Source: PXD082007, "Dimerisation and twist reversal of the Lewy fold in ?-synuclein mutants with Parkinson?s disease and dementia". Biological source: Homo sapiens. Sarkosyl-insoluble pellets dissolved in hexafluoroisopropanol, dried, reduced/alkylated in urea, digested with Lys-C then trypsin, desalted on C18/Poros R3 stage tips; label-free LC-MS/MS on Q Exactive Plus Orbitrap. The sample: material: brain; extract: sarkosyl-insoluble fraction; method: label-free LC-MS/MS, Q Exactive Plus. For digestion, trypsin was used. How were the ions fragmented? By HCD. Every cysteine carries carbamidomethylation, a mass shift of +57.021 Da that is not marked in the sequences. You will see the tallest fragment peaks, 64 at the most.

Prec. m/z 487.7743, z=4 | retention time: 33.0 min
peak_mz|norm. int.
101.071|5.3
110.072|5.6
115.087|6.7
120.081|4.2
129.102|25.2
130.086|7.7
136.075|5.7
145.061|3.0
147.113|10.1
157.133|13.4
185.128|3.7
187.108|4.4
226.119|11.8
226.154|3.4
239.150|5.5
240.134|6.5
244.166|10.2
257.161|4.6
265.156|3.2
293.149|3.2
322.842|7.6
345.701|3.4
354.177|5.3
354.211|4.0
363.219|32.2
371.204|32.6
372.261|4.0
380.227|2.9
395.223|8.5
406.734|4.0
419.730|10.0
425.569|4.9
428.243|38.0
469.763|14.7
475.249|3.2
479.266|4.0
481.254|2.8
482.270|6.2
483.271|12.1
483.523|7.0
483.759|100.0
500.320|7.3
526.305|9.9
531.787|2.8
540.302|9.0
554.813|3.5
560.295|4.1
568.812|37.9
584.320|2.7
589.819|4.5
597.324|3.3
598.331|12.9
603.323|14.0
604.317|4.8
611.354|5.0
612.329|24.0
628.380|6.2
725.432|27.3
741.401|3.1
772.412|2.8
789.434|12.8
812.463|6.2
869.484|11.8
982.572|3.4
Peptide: RRGELEPQLGSPQQKPK (very high)
Modifications: none
Molecular formula: C83H142N28O26
Calculated mass: 1947.0650 Da
Intensity explained: 70%
Bonds covered: 11 of 16
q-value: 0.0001
Neutral mass: 1947.068 Da
Labelled peaks: 147.113 [y1 +K], 244.166 [y2 +P], 372.261 [y3 +K], 500.320 [y4 +Q], 628.380 [y5 +Q], 725.432 [y6 +P], 363.219 [y6^2], 812.463 [y7 +S], 406.734 [y7^2], 869.484 [y8 +G], 982.572 [y9 +L], 741.401 [b6], 371.204 [b6^2], 419.730 [b7^2 +P], 483.759 [b8^2 +Q], 322.842 [b8^3], 540.302 [b9^2 +L], 568.812 [b10^2 +G], 612.329 [b11^2 +S], 129.102 [y1-18], 130.086 [y1-17], 226.154 [y2-18], 611.354 [y5-17], 475.249 [b8-17^2], 531.787 [b9-17^2], 560.295 [b10-17^2], 603.323 [b11-18^2], 483.271 [parent-18^4], 145.061 [int(GS)], 226.119 [int(PQ)], 257.161 [int(QK)], 354.177 [int(PQQ)], 354.211 [int(QKP)], 482.270 [int(PQQK)], 101.071 [imm Q], 483.523 [parent-18^4 isotope]